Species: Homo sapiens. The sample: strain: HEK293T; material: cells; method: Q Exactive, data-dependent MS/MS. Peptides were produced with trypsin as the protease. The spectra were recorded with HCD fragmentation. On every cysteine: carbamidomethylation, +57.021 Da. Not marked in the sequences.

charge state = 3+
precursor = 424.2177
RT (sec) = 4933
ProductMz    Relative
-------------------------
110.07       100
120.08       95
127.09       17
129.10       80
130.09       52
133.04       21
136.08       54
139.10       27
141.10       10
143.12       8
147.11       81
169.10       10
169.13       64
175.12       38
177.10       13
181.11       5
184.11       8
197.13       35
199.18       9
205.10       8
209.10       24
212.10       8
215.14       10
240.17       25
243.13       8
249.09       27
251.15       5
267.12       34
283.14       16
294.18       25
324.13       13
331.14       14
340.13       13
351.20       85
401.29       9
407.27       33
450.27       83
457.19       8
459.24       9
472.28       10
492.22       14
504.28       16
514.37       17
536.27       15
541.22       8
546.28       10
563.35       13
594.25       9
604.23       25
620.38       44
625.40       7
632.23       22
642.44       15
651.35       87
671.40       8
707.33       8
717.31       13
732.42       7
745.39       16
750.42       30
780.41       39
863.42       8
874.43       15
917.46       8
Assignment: NPAAHCGLVGFK - firm, 99%
Modified residues: only the fixed ones
Calculated monoisotopic mass: 1269.6288 Da
Mass error: +1.9 ppm
Intensity explained: 52%
Observed mass: 1269.631 Da
Order not fixed by the main ion series: N1-P2
Annotation: [(147.11, "y1"), (294.18, "y2"), (351.20, "y3"), (450.27, "y4"), (563.35, "y5"), (620.38, "y6"), (780.41, "y7"), (917.46, "y8"), (212.10, "b2"), (283.14, "b3"), (129.10, "y1-H2O"), (130.09, "y1-NH3"), (184.11, "a2"), (141.10, "int PA-CO"), (169.10, "int PA"), (177.10, "int GF-CO"), (181.11, "int AH-CO"), (205.10, "int GF"), (209.10, "int AH"), (331.14, "int CGL"), (594.25, "int PAAHCG"), (110.07, "immonium H"), (120.08, "immonium F"), (133.04, "immonium C(cam)")]